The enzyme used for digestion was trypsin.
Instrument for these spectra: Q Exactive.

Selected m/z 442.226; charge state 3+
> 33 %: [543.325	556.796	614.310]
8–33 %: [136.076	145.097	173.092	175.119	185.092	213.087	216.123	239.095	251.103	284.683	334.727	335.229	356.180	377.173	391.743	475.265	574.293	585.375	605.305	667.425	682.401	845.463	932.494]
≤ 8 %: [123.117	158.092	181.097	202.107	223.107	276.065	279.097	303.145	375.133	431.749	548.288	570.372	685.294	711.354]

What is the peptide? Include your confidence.
PDYSYRPTIGR
Confidence: very strong

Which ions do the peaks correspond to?
175.119  y1
543.325  y5
431.749  y7(2+)
475.265  y8(2+)
556.796  y9(2+)
614.310  y10(2+)
213.087  b2
158.092  y1-17
682.401  y6-17
845.463  y7-17
932.494  y8-17
548.288  y9-17(2+)
605.305  y10-18(2+)
185.092  a2
223.107  internal-YS-28
251.103  internal-YS
279.097  internal-DY
136.076  imm. Y

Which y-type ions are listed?
y1, y5, y7, y8, y9 and y10.